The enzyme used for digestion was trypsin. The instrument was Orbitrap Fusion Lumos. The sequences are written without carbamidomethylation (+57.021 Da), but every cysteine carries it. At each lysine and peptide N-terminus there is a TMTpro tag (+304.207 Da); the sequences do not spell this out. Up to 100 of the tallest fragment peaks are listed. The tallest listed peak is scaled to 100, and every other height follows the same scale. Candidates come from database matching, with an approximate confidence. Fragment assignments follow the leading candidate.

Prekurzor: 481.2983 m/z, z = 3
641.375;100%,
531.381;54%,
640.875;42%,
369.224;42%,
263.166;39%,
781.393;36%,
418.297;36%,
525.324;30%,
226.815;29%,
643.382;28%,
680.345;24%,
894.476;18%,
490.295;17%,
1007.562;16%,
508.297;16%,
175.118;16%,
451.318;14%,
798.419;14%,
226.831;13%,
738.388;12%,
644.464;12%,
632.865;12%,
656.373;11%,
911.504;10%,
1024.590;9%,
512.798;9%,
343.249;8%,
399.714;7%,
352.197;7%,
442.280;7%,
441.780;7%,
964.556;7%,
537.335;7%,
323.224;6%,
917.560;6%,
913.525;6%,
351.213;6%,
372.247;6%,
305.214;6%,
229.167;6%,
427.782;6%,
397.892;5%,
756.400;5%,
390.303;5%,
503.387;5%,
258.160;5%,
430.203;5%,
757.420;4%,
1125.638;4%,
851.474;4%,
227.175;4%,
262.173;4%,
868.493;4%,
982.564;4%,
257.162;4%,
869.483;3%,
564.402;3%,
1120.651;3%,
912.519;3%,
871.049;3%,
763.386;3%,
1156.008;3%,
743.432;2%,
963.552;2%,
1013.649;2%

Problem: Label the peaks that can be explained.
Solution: 175.118 is y1 +R, 369.224 is y3 +PP, 525.324 is y4 +R, 263.166 is y4 2+, 798.419 is y7 +TGD, 399.714 is y7 2+, 911.504 is y8 +I, 1024.590 is y9 +L, 512.798 is y9 2+, 418.297 is b1 +L, 531.381 is b2 +L, 644.464 is b3 +I, 917.560 is b6 +TGD, 537.335 is b7 2+ +R, 351.213 is y3-H2O, 352.197 is y3-NH3, 508.297 is y4-NH3, 680.345 is y6-NH3, 781.393 is y7-NH3, 894.476 is y8-NH3, 1007.562 is y9-NH3, 390.303 is a1, 503.387 is a2, 227.175 is int LI, 430.203 is int TGDR, 305.214 is intact tag

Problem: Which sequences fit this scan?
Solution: LLITGDRPPR (99%)

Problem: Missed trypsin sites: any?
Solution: None were missed.

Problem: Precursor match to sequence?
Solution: The error is -0.5 ppm relative to the theoretical m/z of 481.2985.

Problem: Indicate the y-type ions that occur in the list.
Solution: y1, y3, y4, y7, y8 and y9.

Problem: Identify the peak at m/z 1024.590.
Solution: For m/z 1024.590, the assignment is y9: the last 9 residues (LITGDRPPR), charge 1+.